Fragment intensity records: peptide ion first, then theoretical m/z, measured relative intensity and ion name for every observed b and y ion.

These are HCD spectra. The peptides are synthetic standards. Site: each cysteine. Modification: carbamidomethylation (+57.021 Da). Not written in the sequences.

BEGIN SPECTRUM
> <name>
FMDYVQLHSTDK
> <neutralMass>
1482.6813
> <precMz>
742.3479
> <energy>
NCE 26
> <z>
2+
       m/e   Relative annotation
================================
   262.140        166         y2
   279.116        250         b2
   394.143        666         b3
   450.219        416         y4
   545.780        250       y9^2
   557.206        166         b4
   587.278        500         y5
   603.293        583      y10^2
   656.275        166         b5
   668.814        416      y11^2
   700.362        416         y6
   828.421        833         y7
   927.489        666         y8
  1034.476        250         b8
  1090.553        333         y9
  1205.580        999        y10
END SPECTRUM

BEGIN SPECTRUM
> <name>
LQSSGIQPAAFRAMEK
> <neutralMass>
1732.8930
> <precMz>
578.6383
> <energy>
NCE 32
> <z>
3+
       m/e   Relative annotation
================================
   147.113         90         y1
   242.150        460         b2
   276.155         40         y2
   329.182         50         b3
   407.196         10         y3
   426.723         20       y7^2
   462.242         10       y8^2
   473.235        110         b5
   478.233         20         y4
   510.768        350       y9^2
   574.798        110      y10^2
   586.320         10         b6
   631.340         30      y11^2
   634.334         40         y5
   659.850        110      y12^2
   703.366        150      y13^2
   714.378         10         b7
   746.882        689      y14^2
   781.403         70         y6
   810.912         30      y15^2
   852.440         90         y7
   923.477         70         y8
  1020.530        999         y9
  1148.588        160        y10
  1318.694         10        y12
END SPECTRUM

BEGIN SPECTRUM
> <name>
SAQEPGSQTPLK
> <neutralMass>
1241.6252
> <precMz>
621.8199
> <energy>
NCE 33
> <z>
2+
       m/e   Relative annotation
================================
   147.113         40         y1
   159.076        150         b2
   260.197         20         y2
   287.135        190         b3
   357.250        210         y3
   414.235        190       y8^2
   416.178        100         b4
   458.297         80         y4
   586.356         20         y5
   673.388         40         y6
   730.409         90         y7
   827.462        999         y8
   956.505        120         y9
  1084.563         10        y10
END SPECTRUM

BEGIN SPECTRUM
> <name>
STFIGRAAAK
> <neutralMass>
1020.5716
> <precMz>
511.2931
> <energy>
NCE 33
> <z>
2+
       m/e   Relative annotation
================================
   147.113        420         y1
   189.087        280         b2
   218.150        160         y2
   289.187         30         y3
   336.155        100         b3
   343.719        100       y7^2
   360.224         20         y4
   367.203         20       b7^2
   417.253        579       y8^2
   467.777        250       y9^2
   516.325         30         y5
   573.347        999         y6
   662.362         40         b6
   686.431        939         y7
   733.399         60         b7
   804.436        170         b8
   833.499        949         y8
   875.473        280         b9
   934.547         20         y9
END SPECTRUM

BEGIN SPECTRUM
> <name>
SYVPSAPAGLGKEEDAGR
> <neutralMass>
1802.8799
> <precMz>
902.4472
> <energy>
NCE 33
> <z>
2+
       m/e   Relative annotation
================================
   175.119         30         y1
   251.103        430         b2
   303.178        180         y3
   350.171         80         b3
   418.204         30         y4
   516.259         30      y10^2
   547.247         30         y5
   551.778         10      y11^2
   600.304        420      y12^2
   605.293         20         b6
   635.823        160      y13^2
   676.290         40         y6
   679.339         60      y14^2
   727.865        999      y15^2
   777.400        120      y16^2
   804.385         20         y7
   861.406        130         y8
   974.490         40         y9
  1031.512        100        y10
  1102.549         50        y11
  1199.601        589        y12
  1270.639         50        y13
  1357.671         70        y14
  1454.723        350        y15
END SPECTRUM

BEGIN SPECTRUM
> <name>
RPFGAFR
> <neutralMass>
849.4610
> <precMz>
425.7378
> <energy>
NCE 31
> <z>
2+
       m/e   Relative annotation
================================
   175.119        539         y1
   254.161         60         b2
   322.187         30         y2
   347.687        290       y6^2
   393.224         30         y3
   401.230         30         b3
   450.246        190         y4
   458.251         70         b4
   529.288        360         b5
   597.314        290         y5
   676.357        280         b6
   694.367        999         y6
END SPECTRUM

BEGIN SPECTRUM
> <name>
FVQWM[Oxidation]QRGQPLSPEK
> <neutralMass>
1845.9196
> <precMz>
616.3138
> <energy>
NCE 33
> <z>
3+
       m/e   Relative annotation
================================
   147.113        390         y1
   187.108         20       y3^2
   247.144        320         b2
   276.155         80         y2
   335.692         70       y6^2
   373.208        999         y3
   375.203        150         b3
   460.240        440         y4
   506.283         20       y9^2
   570.312        120      y10^2
   573.324         40         y5
   589.282         20       b9^2
   643.830        200      y11^2
   670.377        420         y6
   736.869        529      y12^2
   737.867         80      b12^2
   800.899        579      y13^2
   850.433        130      y14^2
   855.457         50         y8
  1177.557         30         b9
END SPECTRUM

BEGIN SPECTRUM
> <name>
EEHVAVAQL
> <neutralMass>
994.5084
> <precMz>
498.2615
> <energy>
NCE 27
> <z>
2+
       m/e   Relative annotation
================================
   132.102        460         y1
   260.160        110         y2
   283.632         20       b5^2
   331.198         40         y3
   333.166         60       b6^2
   368.685        130       b7^2
   396.151        160         b3
   432.714         30       b8^2
   495.220        290         b4
   566.257        659         b5
   665.325        999         b6
   736.362        849         b7
   864.421        300         b8
END SPECTRUM

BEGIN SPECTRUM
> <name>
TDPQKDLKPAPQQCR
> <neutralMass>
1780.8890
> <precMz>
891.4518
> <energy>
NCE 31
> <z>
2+
       m/e   Relative annotation
================================
   175.119         10         y1
   442.193         20         b4
   570.288         10         b5
   670.859         50      y11^2
   685.315         60         b6
   688.320         80         y5
   759.357         20         y6
   783.414        999      y13^2
   798.399         70         b7
   840.928         20      y14^2
   856.409        559         y7
   926.494         40         b8
   984.504        110         y8
  1094.584         20        b10
  1097.588        120         y9
  1212.615        120        y10
  1340.710         30        y11
  1468.769         10        y12
END SPECTRUM

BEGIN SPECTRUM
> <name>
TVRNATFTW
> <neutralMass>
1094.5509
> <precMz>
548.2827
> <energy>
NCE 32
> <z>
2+
       m/e   Relative annotation
================================
   201.123         50         b2
   205.097        999         y1
   306.145        709         y2
   322.180         30       b6^2
   357.224         70         b3
   446.238         60       b8^2
   471.267         60         b4
   542.305        160         b5
   643.352        579         b6
   790.421        929         b7
   891.468        839         b8
   895.442        110         y7
END SPECTRUM

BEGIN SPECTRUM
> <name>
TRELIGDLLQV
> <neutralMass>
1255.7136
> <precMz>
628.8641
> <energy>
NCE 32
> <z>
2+
       m/e   Relative annotation
================================
   118.086         30         y1
   246.145        180         y2
   359.229         20         y3
   387.199         20         b3
   393.211         90       b7^2
   449.753         70       b8^2
   500.283         70         b4
   570.325         10      b10^2
   613.367        150         b5
   670.388         30         b6
   785.415        889         b7
   898.499        999         b8
  1011.583        679         b9
  1139.642         70        b10
END SPECTRUM

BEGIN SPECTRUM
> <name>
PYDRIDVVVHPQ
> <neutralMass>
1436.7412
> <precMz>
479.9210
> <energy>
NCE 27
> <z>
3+
       m/e   Relative annotation
================================
   147.076         90         y1
   244.129        749         y2
   261.123         20         b2
   266.629         20       b4^2
   380.685        140       b6^2
   381.188         80         y3
   430.219         50       b7^2
   479.753        100       b8^2
   480.257        999         y4
   529.287         20       b9^2
   531.806         20       y9^2
   579.325         40         y5
   589.320        210      y10^2
   597.817        140      b10^2
   670.852        509      y11^2
   678.393         40         y6
   760.362         40         b6
   859.431         40         b7
   958.499         70         b8
  1057.568        240         b9
END SPECTRUM

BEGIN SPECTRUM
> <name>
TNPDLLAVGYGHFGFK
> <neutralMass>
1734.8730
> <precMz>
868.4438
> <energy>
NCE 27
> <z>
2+
       m/e   Relative annotation
================================
   147.113         60         y1
   216.098        250         b2
   351.203         60         y3
   428.178         90         b4
   498.271        110         y4
   541.262        140         b5
   635.330         30         y5
   654.346        110         b6
   654.859         30      y12^2
   692.352        160         y6
   693.346         20      b13^2
   725.383        140         b7
   760.898        999      y14^2
   817.920         60      y15^2
   824.451        100         b8
   855.415        140         y7
   912.436        899         y8
  1011.505        549         y9
  1082.542        719        y10
  1195.626        410        y11
  1238.616         30        b12
  1308.710        130        y12
  1423.737         30        y13
  1520.790        210        y14
END SPECTRUM

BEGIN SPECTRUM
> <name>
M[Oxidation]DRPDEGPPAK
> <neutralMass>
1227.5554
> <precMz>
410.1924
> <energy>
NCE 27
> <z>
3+
       m/e   Relative annotation
================================
   147.113        599         y1
   206.631        480       y4^2
   210.089         40       b3^2
   218.150        210         y2
   235.142        170       y5^2
   263.070         30         b2
   315.203        999         y3
   316.129         90       b5^2
   380.650        130       b6^2
   405.703        130       y8^2
   409.161        170       b7^2
   412.255        899         y4
   419.171        120         b3
   457.687        130       b8^2
   469.277        789         y5
   483.754        340       y9^2
   506.214         30       b9^2
   541.267        919      y10^2
   598.320        260         y6
   631.250        160         b5
   713.346        100         y7
   760.293         60         b6
   810.399        100         y8
   817.315        380         b7
END SPECTRUM